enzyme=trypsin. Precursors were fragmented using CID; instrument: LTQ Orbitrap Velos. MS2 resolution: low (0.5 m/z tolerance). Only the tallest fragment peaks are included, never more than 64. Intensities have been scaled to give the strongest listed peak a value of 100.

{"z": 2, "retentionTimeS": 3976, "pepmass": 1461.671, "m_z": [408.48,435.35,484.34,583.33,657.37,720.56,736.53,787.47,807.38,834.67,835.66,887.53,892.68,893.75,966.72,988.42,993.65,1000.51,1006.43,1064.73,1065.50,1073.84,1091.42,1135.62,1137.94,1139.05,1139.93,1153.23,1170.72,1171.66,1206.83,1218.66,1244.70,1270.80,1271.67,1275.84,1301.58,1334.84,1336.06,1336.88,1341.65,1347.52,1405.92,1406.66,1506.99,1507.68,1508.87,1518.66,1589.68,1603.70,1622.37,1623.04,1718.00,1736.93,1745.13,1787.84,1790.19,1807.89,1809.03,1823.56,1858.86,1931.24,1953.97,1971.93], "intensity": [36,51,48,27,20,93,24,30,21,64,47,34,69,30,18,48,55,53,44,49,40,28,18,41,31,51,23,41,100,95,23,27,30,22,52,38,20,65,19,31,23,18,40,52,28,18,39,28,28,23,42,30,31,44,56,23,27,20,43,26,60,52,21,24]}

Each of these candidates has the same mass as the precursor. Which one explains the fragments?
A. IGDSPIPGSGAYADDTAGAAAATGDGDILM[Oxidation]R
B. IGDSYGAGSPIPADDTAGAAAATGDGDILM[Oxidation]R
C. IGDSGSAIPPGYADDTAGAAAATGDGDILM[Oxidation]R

The answer is IGDSPIPGSGAYADDTAGAAAATGDGDILM[Oxidation]R, option A. b and y ions with a match: 19 for A, 17 for B and 17 for C.

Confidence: firm
Fragment annotation: {"435.35": "y3", "720.56": "y6", "892.68": "y8", "993.65": "y9", "1064.73": "y10", "1135.62": "y11", "1206.83": "y12", "1334.84": "y14", "1405.92": "y15", "1506.99": "y16", "1736.93": "y18", "1807.89": "y19", "1170.72": "y25++", "1275.84": "y27++", "583.33": "b6", "1301.58": "b14", "1787.84": "b20", "1858.86": "b21", "1953.97": "y20-NH3", "893.75": "y8 13C"}